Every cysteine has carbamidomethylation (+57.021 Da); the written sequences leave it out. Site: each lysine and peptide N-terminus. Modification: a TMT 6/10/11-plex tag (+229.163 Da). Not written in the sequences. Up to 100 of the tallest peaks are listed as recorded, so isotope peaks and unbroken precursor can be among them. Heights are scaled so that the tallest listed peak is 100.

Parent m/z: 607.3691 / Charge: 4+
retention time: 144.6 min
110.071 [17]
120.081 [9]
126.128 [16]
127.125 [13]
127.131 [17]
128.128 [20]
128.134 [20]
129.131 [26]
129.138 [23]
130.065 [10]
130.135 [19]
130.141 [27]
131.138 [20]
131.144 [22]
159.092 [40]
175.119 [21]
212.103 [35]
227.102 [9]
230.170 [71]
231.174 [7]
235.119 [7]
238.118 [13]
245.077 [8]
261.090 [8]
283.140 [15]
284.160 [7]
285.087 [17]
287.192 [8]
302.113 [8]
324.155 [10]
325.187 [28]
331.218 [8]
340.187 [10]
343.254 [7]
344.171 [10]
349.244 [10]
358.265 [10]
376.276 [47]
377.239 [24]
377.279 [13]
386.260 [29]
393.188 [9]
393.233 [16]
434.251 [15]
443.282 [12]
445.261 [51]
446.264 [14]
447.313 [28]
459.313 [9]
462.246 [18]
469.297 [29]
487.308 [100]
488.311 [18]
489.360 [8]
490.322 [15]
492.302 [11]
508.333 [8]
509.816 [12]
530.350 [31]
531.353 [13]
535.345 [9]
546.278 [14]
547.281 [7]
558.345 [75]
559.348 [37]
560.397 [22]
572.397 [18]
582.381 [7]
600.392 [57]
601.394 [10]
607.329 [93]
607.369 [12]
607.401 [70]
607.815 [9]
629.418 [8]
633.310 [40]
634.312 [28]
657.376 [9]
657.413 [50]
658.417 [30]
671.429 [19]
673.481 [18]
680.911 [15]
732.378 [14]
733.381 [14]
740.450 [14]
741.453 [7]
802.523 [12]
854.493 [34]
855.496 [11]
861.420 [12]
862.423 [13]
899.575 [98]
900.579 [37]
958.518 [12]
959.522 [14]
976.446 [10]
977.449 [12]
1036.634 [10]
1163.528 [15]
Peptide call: GVTIAS(-18.01)GGVLPNIHPELLAK - 0.85; something else - 0.15
Error: +0.4 ppm
Explained intensity: 51%
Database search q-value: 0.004
Fragment annotation: 376.276 = y1, 447.313 = y2, 560.397 = y3, 673.481 = y4, 802.523 = y5, 899.575 = y6, 1036.634 = y7, 680.911 = y10++, 287.192 = b1, 386.260 = b2, 487.308 = b3, 600.392 = b4, 671.429 = b5, 740.450 = b6, 854.493 = b8, 509.816 = y7-H2O++, 469.297 = b3-H2O, 582.381 = b4-H2O, 358.265 = a2, 459.313 = a3, 572.397 = a4, 607.369 = parent++++, 283.140 = internal S(-18.01)GGV, 325.187 = internal LPN, 340.187 = internal PEL, 462.246 = internal PNIH, 110.071 = immonium H, 230.170 = tag ion, 126.128 = reporter ion, 127.125 = reporter ion, 127.131 = reporter ion, 128.128 = reporter ion, 128.134 = reporter ion, 129.131 = reporter ion, 129.138 = reporter ion, 130.135 = reporter ion, 130.141 = reporter ion, 131.138 = reporter ion, 131.144 = reporter ion, 231.174 = tag ion M+1, 377.279 = y1 M+1, 488.311 = b3 M+1, 601.394 = b4 M+1, 741.453 = b6 M+1, 855.496 = b8 M+1, 900.579 = y6 M+1

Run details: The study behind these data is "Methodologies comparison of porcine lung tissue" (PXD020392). Material from Sus scrofa domesticus was analysed. Conditions of this sample: material: lung tissue; tmt mix: control and hydrogen sulfide inhalation lung samples; fraction: fraction 4. The digest was prepared with trypsin. Fragment spectra were generated by HCD and measured on Orbitrap Fusion Lumos.